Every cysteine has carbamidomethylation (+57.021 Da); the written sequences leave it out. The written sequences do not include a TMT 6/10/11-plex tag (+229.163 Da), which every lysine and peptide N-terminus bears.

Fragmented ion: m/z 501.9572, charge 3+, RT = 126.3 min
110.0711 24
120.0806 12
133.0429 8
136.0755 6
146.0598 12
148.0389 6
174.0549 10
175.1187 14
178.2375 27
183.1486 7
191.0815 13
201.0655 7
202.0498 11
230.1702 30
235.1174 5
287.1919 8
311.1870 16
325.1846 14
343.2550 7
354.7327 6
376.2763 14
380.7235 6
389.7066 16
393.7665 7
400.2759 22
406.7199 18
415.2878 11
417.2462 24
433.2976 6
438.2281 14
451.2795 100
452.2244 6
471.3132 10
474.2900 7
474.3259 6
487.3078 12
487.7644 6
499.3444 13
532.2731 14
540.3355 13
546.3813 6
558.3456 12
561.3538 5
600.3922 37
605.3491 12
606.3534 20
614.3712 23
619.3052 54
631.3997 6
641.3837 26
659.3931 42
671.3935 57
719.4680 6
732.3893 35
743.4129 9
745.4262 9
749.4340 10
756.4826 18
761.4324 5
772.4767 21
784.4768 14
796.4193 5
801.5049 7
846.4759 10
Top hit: IGASTLLSDIER
Confidence: 0.99
Other candidates: nothing close
Elemental formula: C62[13C]4H115N16[15N]O22 | Monoisotopic mass: 1502.8507 Da | Intensity explained: 32% | Bonds covered: 10 of 11 | Protein match: deoxyribose-phosphate aldolase (DERA, A0ABI7Z4I7) | Position in protein: 374-385 | Species: Felis catus | Order not fixed by the main ion series: I10-E11
Ions assigned: 175.1187 = y1 | 230.1702 = intact tag | 343.2550 = b1 | 400.2759 = b2 | 417.2462 = y3 | 471.3132 = b3 | 532.2731 = y4 | 540.3355 = b4-H2O | 558.3456 = b4 | 619.3052 = y5 | 631.3997 = a5 | 641.3837 = b5-H2O | 659.3931 = b5 | 732.3893 = y6 | 772.4767 = b6

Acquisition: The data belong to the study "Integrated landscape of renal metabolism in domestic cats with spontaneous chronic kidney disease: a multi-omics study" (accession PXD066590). The sample was obtained from Felis catus. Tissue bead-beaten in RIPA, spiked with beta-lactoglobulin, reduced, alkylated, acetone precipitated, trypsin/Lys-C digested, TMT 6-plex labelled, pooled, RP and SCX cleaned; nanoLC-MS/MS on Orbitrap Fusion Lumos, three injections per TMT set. Conditions of this sample: material: kidney medulla. Protease used: trypsin. The mass spectrometer used for acquisition was Orbitrap Fusion Lumos.